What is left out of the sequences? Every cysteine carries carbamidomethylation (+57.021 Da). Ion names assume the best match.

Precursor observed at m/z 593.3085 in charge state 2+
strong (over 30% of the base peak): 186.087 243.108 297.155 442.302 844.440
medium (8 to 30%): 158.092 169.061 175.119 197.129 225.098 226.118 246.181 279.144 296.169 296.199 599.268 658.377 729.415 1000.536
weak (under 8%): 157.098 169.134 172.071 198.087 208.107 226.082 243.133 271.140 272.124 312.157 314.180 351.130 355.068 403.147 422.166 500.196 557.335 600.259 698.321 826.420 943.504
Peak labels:
y2 +VK: 246.18
y4 +PV: 442.30
y5 +D: 557.34
y6 +T: 658.38
y7 +A: 729.42
y8 +D: 844.44
y9 +V: 943.50
y10 +G: 1000.54
b2 +AN: 186.09
b3 +G: 243.11
b2-NH3: 169.06
b3-H2O: 225.10
b3-NH3: 226.08
a2: 158.09
internal GV: 157.10
internal PV-CO: 169.13
internal NG: 172.07
internal PV: 197.13
internal NGV: 271.14
internal GVD: 272.12
internal PVV: 296.20
internal DPV: 312.16
internal DATD: 403.15
Top hit: ANGVDATDPVVK (prob. 0.99)
PTMs: none; Molecular formula: C50H84N14O19; Calculated mass: 1184.6037 Da; Share of listed intensity explained: 70%; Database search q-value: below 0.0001; Species: Ruegeria pomeroyi

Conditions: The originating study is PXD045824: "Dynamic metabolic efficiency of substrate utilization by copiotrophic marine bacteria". Species in the dataset: Alteromonas macleodii and Ruegeria pomeroyi DSS-3. Conditions of this sample: strain: DSS-3; material: cells; medium: acetate. Peptides were produced with trypsin as the protease. Analysis was carried out on Orbitrap Fusion.